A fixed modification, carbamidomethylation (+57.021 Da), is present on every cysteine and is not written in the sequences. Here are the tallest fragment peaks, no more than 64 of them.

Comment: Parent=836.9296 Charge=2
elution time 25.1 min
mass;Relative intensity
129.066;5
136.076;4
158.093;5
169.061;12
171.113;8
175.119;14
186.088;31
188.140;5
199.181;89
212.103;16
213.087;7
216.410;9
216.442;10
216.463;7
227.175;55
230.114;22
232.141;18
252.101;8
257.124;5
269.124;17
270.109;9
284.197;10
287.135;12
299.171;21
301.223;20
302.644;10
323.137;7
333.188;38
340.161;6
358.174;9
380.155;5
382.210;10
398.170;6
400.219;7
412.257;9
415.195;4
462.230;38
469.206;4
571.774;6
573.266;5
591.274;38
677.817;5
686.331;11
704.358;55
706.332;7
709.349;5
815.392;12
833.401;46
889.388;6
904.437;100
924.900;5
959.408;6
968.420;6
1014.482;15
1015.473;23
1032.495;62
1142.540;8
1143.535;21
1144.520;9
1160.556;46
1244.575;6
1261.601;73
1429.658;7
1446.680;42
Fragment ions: 175.119 y1; 232.141 y2; 333.188 y3; 462.230 y4; 591.274 y5; 704.358 y6; 833.401 y7; 904.437 y8; 1032.495 y9; 1160.556 y10; 1261.601 y11; 1446.680 y13; 227.175 b2; 284.197 b3; 412.257 b4; 158.093 y1-NH3; 573.266 y5-H2O; 815.392 y7-H2O; 1014.482 y9-H2O; 1015.473 y9-NH3; 1142.540 y10-H2O; 1143.535 y10-NH3; 571.774 y10-H2O++; 1244.575 y11-NH3; 686.331 y12-H2O++; 1429.658 y13-NH3; 199.181 a2; 171.113 int LG; 186.088 int GQ; 212.103 int QT-H2O; 230.114 int QT; 257.124 int QQ; 269.124 int GQT-H2O; 287.135 int GQT; 299.171 int LGQ; 340.161 int QTQ-H2O; 358.174 int QTQ; 400.219 int LGQT; 415.195 int GQTQ
Best candidate: ILGQTQQAELEETGR
Match probability: 99%
Could also be: none close
Calculated mass: 1671.8428 Da
Cleavages seen: 13 of 14
Protein match: ATP synthase subunit alpha (EmuJ_000720500, A0A068Y4E4)
Precursor neutral mass: 1671.845 Da
Order taken from the database: none

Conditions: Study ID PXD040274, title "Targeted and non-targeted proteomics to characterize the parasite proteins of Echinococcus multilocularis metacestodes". The sample was taken from Echinococcus multilocularis. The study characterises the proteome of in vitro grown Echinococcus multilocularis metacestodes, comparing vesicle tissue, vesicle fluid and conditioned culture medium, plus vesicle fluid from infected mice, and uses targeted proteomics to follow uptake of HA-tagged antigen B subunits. Proteins were proteolysed with trypsin. Frag. method: HCD.